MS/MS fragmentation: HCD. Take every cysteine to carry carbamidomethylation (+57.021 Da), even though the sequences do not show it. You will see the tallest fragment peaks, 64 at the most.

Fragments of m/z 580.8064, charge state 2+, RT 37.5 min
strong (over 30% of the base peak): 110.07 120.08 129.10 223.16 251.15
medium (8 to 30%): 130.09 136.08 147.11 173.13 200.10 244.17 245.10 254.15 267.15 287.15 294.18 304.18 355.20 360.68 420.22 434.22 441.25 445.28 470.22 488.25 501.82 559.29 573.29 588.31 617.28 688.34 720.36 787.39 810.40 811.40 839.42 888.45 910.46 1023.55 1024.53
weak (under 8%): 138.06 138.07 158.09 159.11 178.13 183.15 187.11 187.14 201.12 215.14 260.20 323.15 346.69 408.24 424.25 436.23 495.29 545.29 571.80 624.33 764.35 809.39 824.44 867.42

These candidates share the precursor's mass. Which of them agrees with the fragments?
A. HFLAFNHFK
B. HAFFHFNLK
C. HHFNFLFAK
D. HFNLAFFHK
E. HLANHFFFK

Option: E; peptide: HLANHFFFK.

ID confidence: 99%
Annotation: 110.07 Imm-H, 120.08 Imm-F, 129.10 y_1-H2O+, 130.09 y_1-NH3+, 147.11 y_1+, 223.16 a_2+, 251.15 b_2+, 287.15 b_5++, 294.18 y_2+, 304.18 b_3-H2O+, 323.15 internal ANH, 360.68 b_6++, 408.24 a_4+, 420.22 y_6++, 434.22 b_7++, 436.23 b_4+, 441.25 y_3+, 545.29 a_5+, 571.80 prec-H2O++, 573.29 b_5+, 588.31 y_4+, 720.36 b_6+, 839.42 y_6+, 867.42 b_7+, 910.46 y_7+, 1023.55 y_8+